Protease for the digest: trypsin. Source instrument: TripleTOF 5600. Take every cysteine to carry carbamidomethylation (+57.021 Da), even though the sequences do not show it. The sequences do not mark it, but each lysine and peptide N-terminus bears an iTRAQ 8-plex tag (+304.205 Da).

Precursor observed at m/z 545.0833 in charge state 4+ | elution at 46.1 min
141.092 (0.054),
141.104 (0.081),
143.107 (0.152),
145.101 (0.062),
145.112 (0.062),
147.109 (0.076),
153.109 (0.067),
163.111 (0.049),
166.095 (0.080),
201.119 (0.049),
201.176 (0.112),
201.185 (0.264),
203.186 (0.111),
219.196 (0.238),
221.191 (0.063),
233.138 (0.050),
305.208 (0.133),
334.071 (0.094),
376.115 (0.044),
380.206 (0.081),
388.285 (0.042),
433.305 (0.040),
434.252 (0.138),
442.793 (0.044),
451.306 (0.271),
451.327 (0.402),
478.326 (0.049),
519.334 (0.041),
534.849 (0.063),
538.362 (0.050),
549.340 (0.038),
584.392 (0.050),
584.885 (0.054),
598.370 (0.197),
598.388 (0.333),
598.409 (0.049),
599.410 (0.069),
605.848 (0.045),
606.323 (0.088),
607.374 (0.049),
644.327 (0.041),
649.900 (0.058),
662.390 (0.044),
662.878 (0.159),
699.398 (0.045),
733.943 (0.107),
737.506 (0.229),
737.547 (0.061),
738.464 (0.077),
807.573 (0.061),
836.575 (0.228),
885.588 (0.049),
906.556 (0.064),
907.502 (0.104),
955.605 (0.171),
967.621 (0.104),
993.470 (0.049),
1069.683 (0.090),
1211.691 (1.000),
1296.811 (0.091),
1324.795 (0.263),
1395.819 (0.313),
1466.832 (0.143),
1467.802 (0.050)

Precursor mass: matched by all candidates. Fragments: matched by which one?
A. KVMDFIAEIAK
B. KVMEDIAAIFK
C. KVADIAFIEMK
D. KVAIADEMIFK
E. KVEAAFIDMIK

Answer: B

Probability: 99%
Annotation:
1211.691  b5
451.327  y1
598.388  y2
1395.819  b7
1324.795  b6
737.506  b1
836.575  b2
662.878  b6 2+
1466.832  b8
967.621  b3
605.848  y8 2+
376.115  MED internal
433.305  y1-H2O